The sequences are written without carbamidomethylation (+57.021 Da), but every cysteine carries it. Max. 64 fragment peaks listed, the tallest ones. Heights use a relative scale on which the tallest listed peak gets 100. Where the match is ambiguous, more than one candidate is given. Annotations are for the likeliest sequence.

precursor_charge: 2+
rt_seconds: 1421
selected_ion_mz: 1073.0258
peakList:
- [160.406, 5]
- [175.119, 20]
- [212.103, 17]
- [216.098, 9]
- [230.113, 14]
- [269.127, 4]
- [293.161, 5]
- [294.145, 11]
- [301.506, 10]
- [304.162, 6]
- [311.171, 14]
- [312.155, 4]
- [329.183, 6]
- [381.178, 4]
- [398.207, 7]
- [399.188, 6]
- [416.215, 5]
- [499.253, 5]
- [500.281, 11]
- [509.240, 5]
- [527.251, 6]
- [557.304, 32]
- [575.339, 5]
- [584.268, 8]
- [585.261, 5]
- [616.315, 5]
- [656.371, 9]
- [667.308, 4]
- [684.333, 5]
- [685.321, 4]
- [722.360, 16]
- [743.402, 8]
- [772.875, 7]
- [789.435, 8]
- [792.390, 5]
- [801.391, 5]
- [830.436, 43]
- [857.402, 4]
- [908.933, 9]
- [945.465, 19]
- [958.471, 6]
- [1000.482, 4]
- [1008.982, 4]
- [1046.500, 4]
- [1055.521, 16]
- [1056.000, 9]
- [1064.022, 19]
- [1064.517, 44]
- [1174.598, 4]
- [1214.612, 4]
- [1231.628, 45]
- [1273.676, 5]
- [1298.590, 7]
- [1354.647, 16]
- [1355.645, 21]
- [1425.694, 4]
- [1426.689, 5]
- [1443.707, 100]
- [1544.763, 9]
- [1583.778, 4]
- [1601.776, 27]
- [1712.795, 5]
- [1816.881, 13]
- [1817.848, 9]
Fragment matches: 175.12: y1, 304.16: y2, 500.28: y4, 557.30: y5, 656.37: y6, 743.40: y7, 830.44: y8, 945.47: y9, 1174.60: y11, 1231.63: y12, 616.32: y12(2+), 1443.71: y14, 722.36: y14(2+), 1544.76: y15, 772.88: y15(2+), 1601.78: y16, 801.39: y16(2+), 1816.88: y18, 908.93: y18(2+), 958.47: y19(2+), 1008.98: y20(2+), 230.11: b2, 329.18: b3, 416.22: b4, 1214.61: y12-NH3, 1425.69: y14-H2O, 1426.69: y14-NH3, 1583.78: y16-H2O, 792.39: y16-H2O(2+), 1712.80: y17-NH3, 1000.48: y20-NH3(2+), 212.10: b2-H2O, 311.17: b3-H2O, 312.16: b3-NH3, 398.21: b4-H2O, 399.19: b4-NH3, 527.25: b5-NH3, 584.27: b6-NH3, 684.33: b7-H2O, 685.32: b7-NH3, 1298.59: b13-NH3, 1064.02: parent-H2O(2+), 1064.52: parent-NH3(2+), 216.10: internal-SQ, 499.25: internal-PDGTK
ID: QTVSQGTPDGTKDSSVGPVER
Estimated probability: 99%
Could also be: none found
Molecular formula: C87H145N27O36; Calculated monoisotopic mass: 2144.0346 Da; Precursor error: +1.2 ppm; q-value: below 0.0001

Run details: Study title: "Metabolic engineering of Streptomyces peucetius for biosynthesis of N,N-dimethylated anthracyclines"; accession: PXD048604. Species sampled: Streptomyces peucetius subsp. caesius. Digested with trypsin. Which instrument and fragmentation? Q Exactive HF and HCD.